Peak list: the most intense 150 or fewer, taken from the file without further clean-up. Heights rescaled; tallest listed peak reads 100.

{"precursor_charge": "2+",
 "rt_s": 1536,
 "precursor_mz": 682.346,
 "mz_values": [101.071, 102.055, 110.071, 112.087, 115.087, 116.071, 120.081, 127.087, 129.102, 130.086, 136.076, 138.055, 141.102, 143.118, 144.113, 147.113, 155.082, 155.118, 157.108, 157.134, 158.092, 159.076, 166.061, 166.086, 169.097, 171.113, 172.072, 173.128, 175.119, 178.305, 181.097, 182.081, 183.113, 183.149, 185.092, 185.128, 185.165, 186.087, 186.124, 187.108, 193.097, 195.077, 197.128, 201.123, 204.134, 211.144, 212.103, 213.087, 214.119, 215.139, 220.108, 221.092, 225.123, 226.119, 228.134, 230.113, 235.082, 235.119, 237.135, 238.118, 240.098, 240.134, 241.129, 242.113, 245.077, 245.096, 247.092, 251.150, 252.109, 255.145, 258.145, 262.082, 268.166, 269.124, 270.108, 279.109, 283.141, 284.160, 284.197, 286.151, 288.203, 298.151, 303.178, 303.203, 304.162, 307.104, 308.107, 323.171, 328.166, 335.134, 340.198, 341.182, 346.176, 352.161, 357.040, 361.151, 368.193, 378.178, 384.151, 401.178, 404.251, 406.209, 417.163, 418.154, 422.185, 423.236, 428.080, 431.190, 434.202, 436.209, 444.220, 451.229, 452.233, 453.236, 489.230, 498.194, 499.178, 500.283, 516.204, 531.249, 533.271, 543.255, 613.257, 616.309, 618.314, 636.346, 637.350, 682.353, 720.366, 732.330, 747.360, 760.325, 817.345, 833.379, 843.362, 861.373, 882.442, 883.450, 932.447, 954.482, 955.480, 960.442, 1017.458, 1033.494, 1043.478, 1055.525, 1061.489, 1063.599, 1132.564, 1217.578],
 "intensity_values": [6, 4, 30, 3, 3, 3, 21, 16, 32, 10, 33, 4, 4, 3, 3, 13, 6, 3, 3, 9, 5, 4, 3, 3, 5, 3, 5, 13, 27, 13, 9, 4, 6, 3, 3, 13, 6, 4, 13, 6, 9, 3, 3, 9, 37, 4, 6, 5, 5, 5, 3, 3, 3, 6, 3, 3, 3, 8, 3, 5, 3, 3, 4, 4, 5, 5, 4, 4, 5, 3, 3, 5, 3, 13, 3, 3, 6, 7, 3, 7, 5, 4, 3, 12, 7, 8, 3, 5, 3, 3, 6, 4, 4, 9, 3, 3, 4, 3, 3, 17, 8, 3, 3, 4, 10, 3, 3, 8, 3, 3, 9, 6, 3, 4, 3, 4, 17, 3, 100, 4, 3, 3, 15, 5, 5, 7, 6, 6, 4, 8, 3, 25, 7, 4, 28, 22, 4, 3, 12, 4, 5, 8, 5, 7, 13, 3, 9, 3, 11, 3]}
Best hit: REDDPFTVTVGK
Match probability: 0.99
Mods: none
Calculated mass: 1362.6779 Da
Backbone bonds with an ion: 10 of 11
Neutral mass: 1362.677 Da
Order taken from the database: R1-E2
Ion assignments: y1 147.113, y2 204.134, y3 303.203, y4 404.251, b2 286.151, b3 401.178, b4 516.204, b5 613.257, b6 760.325, b7 861.373, b7^2 431.190, b8 960.442, b9 1061.489, b9^2 531.249, b11 1217.578, y1-H2O 129.102, y1-NH3 130.086, y2-H2O 186.124, y2-NH3 187.108, b2-NH3 269.124, b3-NH3 384.151, b4-H2O 498.194, b4-NH3 499.178, b7-H2O 843.362, b7-H2O^2 422.185, b9-H2O 1043.478, a6 732.330, a7 833.379, a8 932.447, a9 1033.494, internal-TV-CO 173.128, internal-TV-H2O 183.113, internal-DP-CO 185.092, internal-TV 201.123, internal-DP 213.087, internal-TVG-H2O 240.134, internal-ED 245.077, internal-TVG 258.145, internal-PFT-H2O 328.166, internal-PFT 346.176, immonium E 102.055, immonium R-NH3 112.087, immonium F 120.081

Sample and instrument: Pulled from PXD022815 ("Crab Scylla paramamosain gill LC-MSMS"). Species: Scylla paramamosain. The protease used was trypsin. Which instrument and fragmentation? Orbitrap Fusion Lumos and HCD.